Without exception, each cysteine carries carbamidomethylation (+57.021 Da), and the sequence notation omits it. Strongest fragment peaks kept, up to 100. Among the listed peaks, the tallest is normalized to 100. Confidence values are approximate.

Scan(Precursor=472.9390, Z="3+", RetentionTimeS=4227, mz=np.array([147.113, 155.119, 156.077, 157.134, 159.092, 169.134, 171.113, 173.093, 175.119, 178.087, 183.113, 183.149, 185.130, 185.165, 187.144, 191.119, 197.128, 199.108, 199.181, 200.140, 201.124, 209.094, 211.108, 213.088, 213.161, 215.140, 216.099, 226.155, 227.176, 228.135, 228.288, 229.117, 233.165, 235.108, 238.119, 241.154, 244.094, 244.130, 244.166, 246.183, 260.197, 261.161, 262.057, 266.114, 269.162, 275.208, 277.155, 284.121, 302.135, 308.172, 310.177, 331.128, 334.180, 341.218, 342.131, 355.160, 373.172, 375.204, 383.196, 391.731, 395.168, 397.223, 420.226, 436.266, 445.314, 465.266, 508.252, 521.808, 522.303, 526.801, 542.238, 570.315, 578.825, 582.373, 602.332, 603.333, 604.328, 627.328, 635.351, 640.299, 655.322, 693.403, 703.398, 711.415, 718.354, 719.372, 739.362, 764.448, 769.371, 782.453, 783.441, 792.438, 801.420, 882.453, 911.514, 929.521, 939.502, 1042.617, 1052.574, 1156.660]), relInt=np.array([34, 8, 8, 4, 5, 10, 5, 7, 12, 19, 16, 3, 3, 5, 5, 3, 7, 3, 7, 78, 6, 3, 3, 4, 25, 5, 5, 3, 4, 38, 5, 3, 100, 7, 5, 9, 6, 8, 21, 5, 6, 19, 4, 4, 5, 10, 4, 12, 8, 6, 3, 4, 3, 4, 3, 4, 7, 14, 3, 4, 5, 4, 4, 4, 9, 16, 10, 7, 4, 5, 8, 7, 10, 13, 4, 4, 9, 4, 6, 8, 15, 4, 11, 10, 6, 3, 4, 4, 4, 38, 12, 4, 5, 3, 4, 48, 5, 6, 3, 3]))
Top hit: FINLFAEHGIKK [99%]
PTMs: none | Monoisotopic mass: 1415.7925 Da | Error: +1.9 ppm | Matched intensity: 40% | Cleavages seen: 9 of 11 | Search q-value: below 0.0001 | From protein: Transaldolase (Q1HPK3) | Neutral mass: 1415.795 Da
Peak identities: 147.11 y(1) | 233.17 a(2) | 261.16 b(2) | 275.21 y(2) | 308.17 int(HGI) | 341.22 int(INL) | 375.20 b(3) | 391.73 y(7)(2+) | 395.17 int(AEHG) | 436.27 int(HGIK) | 445.31 y(4) | 465.27 y(8)(2+) | 521.81 y(9)(2+) | 570.32 y(10)-NH3(2+) | 578.83 y(10)(2+) | 582.37 y(5) | 635.35 b(5) | 693.40 y(6)-H2O | 711.42 y(6) | 764.45 y(7)-H2O | 782.45 y(7) | 911.51 y(8)-H2O | 929.52 y(8) | 1042.62 y(9) | 1156.66 y(10)

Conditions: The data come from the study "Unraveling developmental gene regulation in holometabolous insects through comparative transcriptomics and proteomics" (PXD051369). Taxon: Bombyx mori. Proteins were proteolysed with trypsin. The instrument in this experiment was Orbitrap Exploris 480; ions were fragmented by HCD.